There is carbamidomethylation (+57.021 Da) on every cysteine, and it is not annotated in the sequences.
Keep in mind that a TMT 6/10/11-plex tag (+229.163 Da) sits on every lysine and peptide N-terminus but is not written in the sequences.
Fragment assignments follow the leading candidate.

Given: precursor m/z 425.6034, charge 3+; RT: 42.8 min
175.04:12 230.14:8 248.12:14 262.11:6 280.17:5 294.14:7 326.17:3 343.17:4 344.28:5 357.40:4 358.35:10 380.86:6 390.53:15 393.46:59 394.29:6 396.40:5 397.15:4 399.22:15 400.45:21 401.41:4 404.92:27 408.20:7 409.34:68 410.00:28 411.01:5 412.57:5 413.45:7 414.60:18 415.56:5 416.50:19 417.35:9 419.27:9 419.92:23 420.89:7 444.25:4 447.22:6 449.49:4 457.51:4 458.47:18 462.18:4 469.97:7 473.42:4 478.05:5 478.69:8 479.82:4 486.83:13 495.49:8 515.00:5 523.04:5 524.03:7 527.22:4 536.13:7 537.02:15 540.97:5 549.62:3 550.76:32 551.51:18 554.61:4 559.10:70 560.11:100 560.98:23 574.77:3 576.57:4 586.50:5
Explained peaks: 175.04 -> y1+ | 262.11 -> y2+ | 447.22 -> y5+ | 560.11 -> y6+ | 358.35 -> b2++ | 478.69 -> b5++ | 550.76 -> b7++ | 419.92 -> precursor-H2O+++ | 560.98 -> y6+ isotope
Proposed peptides:
  KQLGAGSR [95%]
PTMs: only the fixed ones
Calculated monoisotopic mass: 1273.7872 Da
Error: +0.9 ppm
Explained intensity: 26%
Cleavages seen: 5 of 7

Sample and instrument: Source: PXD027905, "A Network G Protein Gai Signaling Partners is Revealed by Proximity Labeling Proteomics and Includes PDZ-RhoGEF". The sample material stems from Homo sapiens. Reduction with DTT, chloroacetamide alkylation, trypsin digestion, C18 desalting, TMT10plex labeling, pooled, high-pH reversed-phase fractionation into 8 fractions; nano-LC C18 50 cm, Orbitrap Fusion, multinotch SPS-MS3 quantitation. Proteolysis: trypsin. MS2 spectra: CID, acquired on Orbitrap Fusion. The fragment scans are low resolution (about ±0.5 m/z).